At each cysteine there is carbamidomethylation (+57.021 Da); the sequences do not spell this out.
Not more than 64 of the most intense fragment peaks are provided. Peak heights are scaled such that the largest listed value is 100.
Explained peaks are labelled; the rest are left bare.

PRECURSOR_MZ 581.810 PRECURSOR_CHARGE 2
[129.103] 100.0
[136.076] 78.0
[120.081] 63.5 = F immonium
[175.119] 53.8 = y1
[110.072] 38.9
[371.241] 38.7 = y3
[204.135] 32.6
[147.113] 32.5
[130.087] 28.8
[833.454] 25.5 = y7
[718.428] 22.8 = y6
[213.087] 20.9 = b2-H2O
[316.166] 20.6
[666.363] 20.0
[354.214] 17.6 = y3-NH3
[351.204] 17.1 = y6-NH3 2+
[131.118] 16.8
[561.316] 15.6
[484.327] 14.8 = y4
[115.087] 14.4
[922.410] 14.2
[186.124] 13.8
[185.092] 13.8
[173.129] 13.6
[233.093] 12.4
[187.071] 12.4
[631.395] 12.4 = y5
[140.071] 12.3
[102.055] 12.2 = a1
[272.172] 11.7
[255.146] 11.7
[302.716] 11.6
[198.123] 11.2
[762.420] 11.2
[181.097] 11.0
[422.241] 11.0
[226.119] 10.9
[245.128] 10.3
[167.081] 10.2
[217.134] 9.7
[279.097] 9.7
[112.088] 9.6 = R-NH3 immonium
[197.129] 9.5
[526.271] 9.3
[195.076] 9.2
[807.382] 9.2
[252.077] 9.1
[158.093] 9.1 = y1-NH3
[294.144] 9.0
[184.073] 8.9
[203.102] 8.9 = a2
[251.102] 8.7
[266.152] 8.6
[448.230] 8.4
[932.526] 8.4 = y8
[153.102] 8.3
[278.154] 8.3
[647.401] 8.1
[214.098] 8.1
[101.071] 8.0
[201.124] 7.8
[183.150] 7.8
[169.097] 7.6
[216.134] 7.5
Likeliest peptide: ETVDSFLPVR
Estimated probability: 99%
Competing matches: none
Modifications: none | Monoisotopic mass: 1161.6030 Da | Backbone bonds with an ion: 7 of 9 | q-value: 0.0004 | Observed mass: 1161.605 Da

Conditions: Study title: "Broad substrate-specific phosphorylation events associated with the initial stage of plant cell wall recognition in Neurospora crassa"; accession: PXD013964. The sample under study is from Neurospora crassa. Digestion of the proteins employed trypsin. The spectra were recorded on Q Exactive.